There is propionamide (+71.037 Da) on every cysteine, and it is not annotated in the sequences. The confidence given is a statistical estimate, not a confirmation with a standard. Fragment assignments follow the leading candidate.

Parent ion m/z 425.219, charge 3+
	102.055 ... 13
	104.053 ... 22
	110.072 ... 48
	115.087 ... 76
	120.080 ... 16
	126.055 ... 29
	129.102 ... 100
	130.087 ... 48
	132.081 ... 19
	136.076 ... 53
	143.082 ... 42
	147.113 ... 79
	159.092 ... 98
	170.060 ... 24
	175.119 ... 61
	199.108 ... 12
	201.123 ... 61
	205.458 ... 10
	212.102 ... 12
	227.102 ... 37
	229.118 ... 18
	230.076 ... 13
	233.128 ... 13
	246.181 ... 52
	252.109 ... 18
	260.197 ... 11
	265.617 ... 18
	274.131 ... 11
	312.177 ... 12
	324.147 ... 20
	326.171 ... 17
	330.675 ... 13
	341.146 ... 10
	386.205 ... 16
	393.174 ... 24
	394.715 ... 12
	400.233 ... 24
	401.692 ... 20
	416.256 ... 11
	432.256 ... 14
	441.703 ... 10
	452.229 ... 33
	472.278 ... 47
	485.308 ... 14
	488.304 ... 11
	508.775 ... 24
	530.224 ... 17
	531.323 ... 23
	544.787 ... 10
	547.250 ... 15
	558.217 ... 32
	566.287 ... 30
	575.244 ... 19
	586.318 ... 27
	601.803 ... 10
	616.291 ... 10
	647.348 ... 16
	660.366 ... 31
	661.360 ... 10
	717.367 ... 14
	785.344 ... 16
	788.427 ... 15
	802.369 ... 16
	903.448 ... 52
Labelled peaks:
ion	m/z
y1 +K	147.113
y2 +V	246.181
y4 +PE	472.278
y5 +N	586.318
b2 +WH	324.147
b4 +NH	575.244
b6 +LN	802.369
b6²⁺	401.692
y1-H2O	129.102
y1-NH3	130.087
b4-NH3	558.217
b6-NH3	785.344
b6-NH3²⁺	393.174
b7-NH3²⁺	441.703
a4	547.250
int. PEV	326.171
int. NPE	341.146
imm E	102.055
imm H	110.072
imm W	159.092
Match: WHNHLNPEVK
Certainty: 0.95
Competing matches: -
PTMs: none
Elemental formula: C58H84N18O15
Neutral mass: 1272.635 Da
Residues the ladder does not order: W1-H2, N3-H4, P7-E8

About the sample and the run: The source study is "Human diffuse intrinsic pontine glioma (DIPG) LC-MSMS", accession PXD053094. The origin of the sample is Homo sapiens. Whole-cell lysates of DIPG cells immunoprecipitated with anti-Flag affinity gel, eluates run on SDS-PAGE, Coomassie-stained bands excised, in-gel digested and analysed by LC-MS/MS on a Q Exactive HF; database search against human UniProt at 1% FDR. Recorded for this sample: material: anti-Flag immunoprecipitate from whole-cell lysate; extract: Flag affinity pull-down, SDS-PAGE gel bands. Protein cleavage by trypsin. The instrument was Q Exactive HF, and the fragmentation method was HCD.